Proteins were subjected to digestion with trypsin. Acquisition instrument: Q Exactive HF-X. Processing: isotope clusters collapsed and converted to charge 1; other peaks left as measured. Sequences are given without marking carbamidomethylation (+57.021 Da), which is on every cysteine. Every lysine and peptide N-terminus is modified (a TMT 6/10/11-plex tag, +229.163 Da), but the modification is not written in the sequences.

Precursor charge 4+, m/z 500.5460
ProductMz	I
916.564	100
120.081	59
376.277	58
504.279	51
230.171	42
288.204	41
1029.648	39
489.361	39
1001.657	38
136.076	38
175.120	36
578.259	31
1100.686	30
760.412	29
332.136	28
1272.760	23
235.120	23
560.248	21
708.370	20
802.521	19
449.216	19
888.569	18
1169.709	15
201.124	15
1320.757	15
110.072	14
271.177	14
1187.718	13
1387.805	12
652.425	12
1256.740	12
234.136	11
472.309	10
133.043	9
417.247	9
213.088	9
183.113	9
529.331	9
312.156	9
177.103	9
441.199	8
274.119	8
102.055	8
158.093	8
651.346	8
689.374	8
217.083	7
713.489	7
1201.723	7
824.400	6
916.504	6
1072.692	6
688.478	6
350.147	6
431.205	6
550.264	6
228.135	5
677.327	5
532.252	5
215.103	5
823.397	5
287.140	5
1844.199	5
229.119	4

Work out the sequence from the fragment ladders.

For the precursor at m/z 500.5460 in charge state 4+, the neutral mass is 1998.155 Da.

y ions in order from the C-terminus, measured from water plus a proton (19.018):
y1 376.277: +357.259 = K(+229.16)
y2 489.361: +113.084 = L/I
y3 652.425: +163.064 = Y
Spacing between the final y ion and MH+: 1346.74 = a stretch that the mass alone does not identify

The b series is read from the N-terminus and starts from a proton (1.007):
b2 688.478: +687.471 = a gap that may be K(+229.16) + T, after taking off the terminal +229.16 (this step gives no order)
b3 802.521: +114.043 = N
b4 916.564: +114.043 = N
b5 1029.648: +113.084 = L/I
b6 1100.686: +71.038 = A
b7 1187.718: +87.032 = S

Joining the ladders at b 1187.718 and y 652.425: 160.03 = C(+57.02)

What the steps support is (687.471 Da)NNLASCYLK; they leave the rest open. L = Leu or Ile.

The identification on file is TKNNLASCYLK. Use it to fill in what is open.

687.471 Da is (tmt)-TK(tmt), whose residues add up to 687.469.
The peptide's calculated mass is 1998.154 Da.

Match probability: 0.99
Peak identities: 133.043 -> immonium C(cam) | 136.076 -> immonium Y | 230.171 -> tag ion | 376.277 -> y1 | 489.361 -> y2 | 652.425 -> y3 | 688.478 -> b2 | 802.521 -> b3 | 888.569 -> a4 | 916.564 -> b4 | 1001.657 -> a5 | 1029.648 -> b5 | 1072.692 -> a6 | 1100.686 -> b6 | 1169.709 -> b7-H2O | 1187.718 -> b7